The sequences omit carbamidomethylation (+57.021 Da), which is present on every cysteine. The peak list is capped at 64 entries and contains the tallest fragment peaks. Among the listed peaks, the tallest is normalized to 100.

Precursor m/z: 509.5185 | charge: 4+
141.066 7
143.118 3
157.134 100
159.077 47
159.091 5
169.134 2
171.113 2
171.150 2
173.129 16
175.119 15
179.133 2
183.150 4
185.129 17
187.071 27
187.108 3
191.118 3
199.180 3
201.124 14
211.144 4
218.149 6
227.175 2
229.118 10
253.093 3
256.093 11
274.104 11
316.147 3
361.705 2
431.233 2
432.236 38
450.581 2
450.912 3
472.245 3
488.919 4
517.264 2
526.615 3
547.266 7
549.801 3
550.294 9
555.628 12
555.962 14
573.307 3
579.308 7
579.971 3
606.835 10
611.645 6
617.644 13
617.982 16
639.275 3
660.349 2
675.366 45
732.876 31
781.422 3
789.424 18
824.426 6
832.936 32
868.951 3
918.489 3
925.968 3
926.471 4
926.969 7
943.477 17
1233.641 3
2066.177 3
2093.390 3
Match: AIDASLDHLRPWLDWAR (99%)
Elemental formula: C93H139N27O25
Monoisotopic mass: 2034.0435 Da
Bonds covered: 13 of 16
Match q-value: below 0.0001
Protein: Acetyltransferase, GNAT family (MXAN_1633, Q1DBT8)
Explained peaks: internal AS-H2O 141.066, a2 157.134, internal AS 159.077, immonium W 159.091, internal SL-CO 173.129, y1 175.119, b2 185.129, internal DA 187.071, internal SL 201.124, internal ID 229.118, internal DH 253.093, internal DAS-H2O 256.093, internal DAS 274.104, y3 432.236, y10+++ 450.581, y10+++ isotope 450.912, y7++ 472.245, y11+++ 488.919, y12+++ 526.615, y4 547.266, y8++ 550.294, y13+++ 555.628, y13+++ isotope 555.962, y14+++ 579.308, y9++ 606.835, y15+++ 617.644, y15+++ isotope 617.982, y5 660.349, y10++ 675.366, y11++ 732.876, y12++ 789.424, y13-NH3++ 824.426, y13++ 832.936, y15++ 925.968, y15++ isotope 926.471, y15++ 2nd isotope 926.969, y7 943.477

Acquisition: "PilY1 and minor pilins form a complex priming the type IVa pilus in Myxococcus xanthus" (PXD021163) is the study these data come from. Organism of origin: Myxococcus xanthus DK 1622. Sample details: strain: DK1622 derivative. Digestion: trypsin. Instrument: Q Exactive.